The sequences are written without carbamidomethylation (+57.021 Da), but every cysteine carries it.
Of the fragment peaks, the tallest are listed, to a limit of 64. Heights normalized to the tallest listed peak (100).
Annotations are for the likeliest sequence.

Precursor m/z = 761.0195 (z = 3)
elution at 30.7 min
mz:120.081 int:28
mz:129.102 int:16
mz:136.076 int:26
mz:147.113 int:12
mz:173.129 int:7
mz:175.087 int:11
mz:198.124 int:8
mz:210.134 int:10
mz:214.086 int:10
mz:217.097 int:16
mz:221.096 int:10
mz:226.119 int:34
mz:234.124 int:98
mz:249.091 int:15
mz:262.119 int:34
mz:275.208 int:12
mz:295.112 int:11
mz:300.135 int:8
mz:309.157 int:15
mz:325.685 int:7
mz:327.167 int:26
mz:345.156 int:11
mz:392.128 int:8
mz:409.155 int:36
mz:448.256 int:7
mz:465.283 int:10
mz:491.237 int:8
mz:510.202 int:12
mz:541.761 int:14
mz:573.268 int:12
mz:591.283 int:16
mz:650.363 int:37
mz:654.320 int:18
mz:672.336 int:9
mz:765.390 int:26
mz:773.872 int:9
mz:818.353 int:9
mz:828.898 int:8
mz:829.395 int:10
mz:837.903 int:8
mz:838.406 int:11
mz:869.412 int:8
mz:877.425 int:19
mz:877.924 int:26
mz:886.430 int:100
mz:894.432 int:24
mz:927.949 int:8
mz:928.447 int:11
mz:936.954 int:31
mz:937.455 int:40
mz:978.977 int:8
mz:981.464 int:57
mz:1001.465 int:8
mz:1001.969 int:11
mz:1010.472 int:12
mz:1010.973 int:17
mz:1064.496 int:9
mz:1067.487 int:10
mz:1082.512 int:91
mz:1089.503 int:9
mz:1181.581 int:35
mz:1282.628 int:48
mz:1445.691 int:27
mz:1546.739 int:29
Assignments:
120.081,immonium F
129.102,y1-H2O
136.076,immonium Y
147.113,y1
198.124,internal-PQ-CO
221.096,internal-M(ox)T-CO
226.119,internal-PQ
234.124,a2
249.091,internal-M(ox)T
262.119,b2
275.208,y2
295.112,internal-FM(ox)
309.157,internal-TPQ-H2O
325.685,y5^2
327.167,internal-TPQ
345.156,b3-CH4SO
392.128,b3-NH3
409.155,b3
448.256,y3-NH3
465.283,y3
491.237,y8^2
510.202,b4
541.761,y9^2
650.363,y5
765.390,y6
773.872,y13^2
818.353,b7-H2O
828.898,y14-H2O^2
829.395,y14-NH3^2
837.903,y14^2
838.406,y14^2 M+1
877.425,y15-H2O^2
877.924,y15-NH3^2
886.430,y15^2
894.432,y7
927.949,y16-H2O^2
928.447,y16-NH3^2
936.954,y16^2
937.455,y16^2 M+1
981.464,y8
1001.465,y17-H2O^2
1001.969,y17-H2O^2 M+1
1010.472,y17^2
1010.973,y17^2 M+1
1064.496,y9-H2O
1082.512,y9
1181.581,y10
1282.628,y11
1445.691,y12
1546.739,y13
Possible sequences:
* NFM(ox)TPQTYTVTSEDGQW(kyn)KK	90%
Modified residues: oxidation on M3 and oxidation to kynurenine on W17
Chemical formula: C99H149N25O35S
Explained intensity: 89%
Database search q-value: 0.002
Measured neutral mass: 2280.037 Da

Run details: This one is from Prevotella intermedia ATCC 25611 = DSM 20706. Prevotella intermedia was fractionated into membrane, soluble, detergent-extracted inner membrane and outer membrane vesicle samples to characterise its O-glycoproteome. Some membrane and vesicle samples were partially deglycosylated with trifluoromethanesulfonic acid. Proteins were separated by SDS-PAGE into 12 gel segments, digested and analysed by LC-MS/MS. The sample: strain: ATCC 25611. The enzyme used for digestion was trypsin. Recorded on Orbitrap Fusion Lumos.